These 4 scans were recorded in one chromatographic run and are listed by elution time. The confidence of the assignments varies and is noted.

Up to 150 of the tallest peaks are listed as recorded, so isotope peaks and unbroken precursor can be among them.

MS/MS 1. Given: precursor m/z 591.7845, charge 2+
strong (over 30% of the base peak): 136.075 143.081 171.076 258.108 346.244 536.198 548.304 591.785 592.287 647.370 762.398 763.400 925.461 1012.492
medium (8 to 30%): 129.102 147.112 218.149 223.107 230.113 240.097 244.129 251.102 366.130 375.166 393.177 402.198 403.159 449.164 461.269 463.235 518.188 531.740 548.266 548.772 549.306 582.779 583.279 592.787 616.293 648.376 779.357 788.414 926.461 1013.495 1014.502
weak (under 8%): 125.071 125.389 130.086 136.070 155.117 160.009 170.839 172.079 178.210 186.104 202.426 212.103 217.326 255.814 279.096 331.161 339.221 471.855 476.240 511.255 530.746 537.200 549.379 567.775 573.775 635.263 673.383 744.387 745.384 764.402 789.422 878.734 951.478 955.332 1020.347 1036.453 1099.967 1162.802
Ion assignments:
147.112	y1 +K
218.149	y2 +A
346.244	y3 +K
461.269	y4 +D
548.304	y5 +S
647.370	y6 +V
762.398	y7 +D
925.461	y8 +Y
463.235	y8++
1012.492	y9 +S
171.076	b2 +[+26.0157]-SG
258.108	b3 +S
536.198	b5 +YD
635.263	b6 +V
1036.453	b10
129.102	y1-H2O
130.086	y1-NH3
744.387	y7-H2O
240.097	b3-H2O
403.159	b4-H2O
518.188	b5-H2O
143.081	a2
230.113	a3
582.779	parent-H2O++
591.785	parent++
223.107	SY-CO internal
244.129	DK internal
251.102	SY internal
279.096	YD internal
331.161	SDK internal
366.130	SYD internal
402.198	SDKA internal
136.075	Y immonium
172.079	b2 isotope
537.200	b5 isotope
549.306	y5 isotope
583.279	parent-H2O++ isotope
592.287	parent++ isotope
592.787	parent++ 2nd isotope
648.376	y6 isotope
745.384	y7-H2O isotope
763.400	y7 isotope
764.402	y7 2nd isotope
926.461	y8 isotope
1013.495	y9 isotope
1014.502	y9 2nd isotope
Peptide call: [+26.0157]-SGSYDVSDKAK [0.30]

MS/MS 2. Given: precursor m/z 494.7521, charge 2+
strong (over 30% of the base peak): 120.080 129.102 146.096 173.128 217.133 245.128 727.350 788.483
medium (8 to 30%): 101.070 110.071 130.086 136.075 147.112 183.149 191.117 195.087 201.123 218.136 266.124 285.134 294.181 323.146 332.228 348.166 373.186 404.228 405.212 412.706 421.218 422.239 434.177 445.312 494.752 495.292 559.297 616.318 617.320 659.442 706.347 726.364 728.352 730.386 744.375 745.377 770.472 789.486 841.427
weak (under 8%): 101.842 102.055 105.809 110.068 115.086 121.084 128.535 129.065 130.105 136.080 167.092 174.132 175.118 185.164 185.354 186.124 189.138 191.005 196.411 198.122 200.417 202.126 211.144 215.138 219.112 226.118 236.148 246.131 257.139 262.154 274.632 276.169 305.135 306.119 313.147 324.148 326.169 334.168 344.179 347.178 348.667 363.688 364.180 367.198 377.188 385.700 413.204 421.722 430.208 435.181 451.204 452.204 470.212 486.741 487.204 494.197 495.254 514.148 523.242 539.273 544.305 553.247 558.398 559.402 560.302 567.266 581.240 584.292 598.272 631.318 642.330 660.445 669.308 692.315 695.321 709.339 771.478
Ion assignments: none
Peptide call: no reliable match

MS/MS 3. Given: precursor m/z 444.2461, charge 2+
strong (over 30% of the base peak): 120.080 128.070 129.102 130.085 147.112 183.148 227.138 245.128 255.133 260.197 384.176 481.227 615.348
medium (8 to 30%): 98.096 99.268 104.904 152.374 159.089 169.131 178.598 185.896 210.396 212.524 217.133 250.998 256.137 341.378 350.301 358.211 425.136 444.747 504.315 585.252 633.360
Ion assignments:
147.112	y1 +K
260.197	y2 +I
504.315	y4 +PF
633.360	y5 +E
255.133	b2 +[+26.0157]-VE
384.176	b3 +E
481.227	b4 +P
129.102	y1-H2O
130.085	y1-NH3
615.348	y5-H2O
98.096	a1
227.138	a2
217.133	PF-CO internal
245.128	PF internal
358.211	PFI internal
120.080	F immonium
256.137	b2 isotope
Peptide call: [+26.0157]-VEEPFIK [0.90]
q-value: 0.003 | Protein: Elongation factor 4 (lepA, A5FLU8) | Residues: 400-406

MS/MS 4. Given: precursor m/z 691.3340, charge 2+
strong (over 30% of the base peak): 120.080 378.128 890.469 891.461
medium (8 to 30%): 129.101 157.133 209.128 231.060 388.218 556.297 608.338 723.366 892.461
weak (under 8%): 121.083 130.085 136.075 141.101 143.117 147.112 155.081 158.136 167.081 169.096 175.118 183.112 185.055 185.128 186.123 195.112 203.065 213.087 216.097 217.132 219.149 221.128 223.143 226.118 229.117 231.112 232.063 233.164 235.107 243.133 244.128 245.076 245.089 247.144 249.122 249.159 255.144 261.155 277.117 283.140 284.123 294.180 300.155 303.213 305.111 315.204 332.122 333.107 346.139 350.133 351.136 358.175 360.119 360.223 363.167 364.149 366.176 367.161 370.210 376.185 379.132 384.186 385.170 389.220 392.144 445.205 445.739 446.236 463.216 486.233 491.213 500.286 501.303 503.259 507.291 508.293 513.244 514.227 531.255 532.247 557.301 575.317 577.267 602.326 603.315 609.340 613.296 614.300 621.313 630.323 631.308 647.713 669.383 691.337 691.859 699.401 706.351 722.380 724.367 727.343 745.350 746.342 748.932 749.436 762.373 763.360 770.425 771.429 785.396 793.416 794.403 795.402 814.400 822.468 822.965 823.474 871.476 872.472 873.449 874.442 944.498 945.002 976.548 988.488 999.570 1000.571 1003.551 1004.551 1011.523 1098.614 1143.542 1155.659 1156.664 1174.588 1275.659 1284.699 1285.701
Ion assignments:
147.112	y1 +K
261.155	y2 +N
360.223	y3 +V
507.291	y4 +F
608.338	y5 +T
723.366	y6 +N[+0.9840]
794.403	y7 +A
891.461	y8 +P
446.236	y8++
231.060	b2 +DD
378.128	b3 +F
491.213	b4 +L
129.101	y1-H2O
130.085	y1-NH3
244.128	y2-NH3
873.449	y8-H2O
360.119	b3-H2O
203.065	a2
350.133	a3
463.216	a4
691.337	parent++
141.101	PA-CO internal
169.096	PA internal
219.149	FV-CO internal
221.128	TF-CO internal
231.112	TF-H2O internal
247.144	FV internal
249.122	TF internal
284.123	PAN[+0.9840] internal
346.139	N[+0.9840]TF-H2O internal
364.149	N[+0.9840]TF internal
376.185	DFL internal
385.170	PAN[+0.9840]T internal
631.308	PAN[+0.9840]TFV internal
120.080	F immonium
121.083	F immonium isotope
232.063	b2 isotope
351.136	a3 isotope
379.132	b3 isotope
508.293	y4 isotope
609.340	y5 isotope
724.367	y6 isotope
795.402	y7 isotope
892.461	y8 isotope
Peptide call: DDFLPAN[+0.9840]TFVNK [0.95]
Molecular formula: C63H92N14O21 | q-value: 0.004 | Protein: RagB/SusD domain protein (Fjoh_0404, A5FMX2) | Residues: 277-288

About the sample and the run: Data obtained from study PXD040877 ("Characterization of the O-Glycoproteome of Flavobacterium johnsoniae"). Organism: Flavobacterium johnsoniae UW101. Experimental condition: strain: UW101; extract: SDS-PAGE gel bands, trypsin digest. Digestion enzyme: trypsin. Instrument for these spectra: Orbitrap Fusion Lumos.